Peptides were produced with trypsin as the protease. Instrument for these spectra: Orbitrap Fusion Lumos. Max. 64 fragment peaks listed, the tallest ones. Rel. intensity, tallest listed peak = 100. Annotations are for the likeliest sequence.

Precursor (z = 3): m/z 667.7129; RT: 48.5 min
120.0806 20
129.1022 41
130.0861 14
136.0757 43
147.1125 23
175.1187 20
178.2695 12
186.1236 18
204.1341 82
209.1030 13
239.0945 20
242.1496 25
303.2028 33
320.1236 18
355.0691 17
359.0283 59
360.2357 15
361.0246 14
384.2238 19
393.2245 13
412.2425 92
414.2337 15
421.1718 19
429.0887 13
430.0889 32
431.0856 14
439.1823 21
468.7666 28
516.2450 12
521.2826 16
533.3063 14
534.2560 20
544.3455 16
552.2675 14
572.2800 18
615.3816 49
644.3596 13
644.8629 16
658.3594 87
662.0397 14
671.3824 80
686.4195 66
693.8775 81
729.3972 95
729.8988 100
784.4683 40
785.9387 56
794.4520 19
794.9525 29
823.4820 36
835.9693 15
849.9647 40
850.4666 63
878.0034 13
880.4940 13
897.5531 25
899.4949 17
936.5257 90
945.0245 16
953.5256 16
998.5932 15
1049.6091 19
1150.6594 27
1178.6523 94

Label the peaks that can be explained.
147.1125 is y1 +K; 204.1341 is y2 +G; 303.2028 is y3 +V; 544.3455 is y5 +LQ; 615.3816 is y6 +A; 686.4195 is y7 +A; 823.4820 is y8 +H; 412.2425 is y8++; 533.3063 is y10++ +LE; 880.4940 is y16++; 242.1496 is b2 +IQ; 936.5257 is b8; 468.7666 is b8++; 1049.6091 is b9 +L; 1178.6523 is b10 +E; 658.3594 is b11++ +H; 693.8775 is b12++ +A; 729.3972 is b13++ +A; 785.9387 is b14++ +L; 849.9647 is b15++ +Q; 899.4949 is b16++ +V; 129.1022 is y1-H2O; 130.0861 is y1-NH3; 186.1236 is y2-H2O; 414.2337 is y4-NH3; 1150.6594 is a10; 662.0397 is prec-NH3+++; 209.1030 is internal HA; 384.2238 is internal AALQ; 393.2245 is internal HAAL; 729.8988 is b13++ isotope; 850.4666 is b15++ isotope

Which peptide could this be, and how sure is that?
IQNRPLVDLEHAALQVGK
Est. probability: 0.99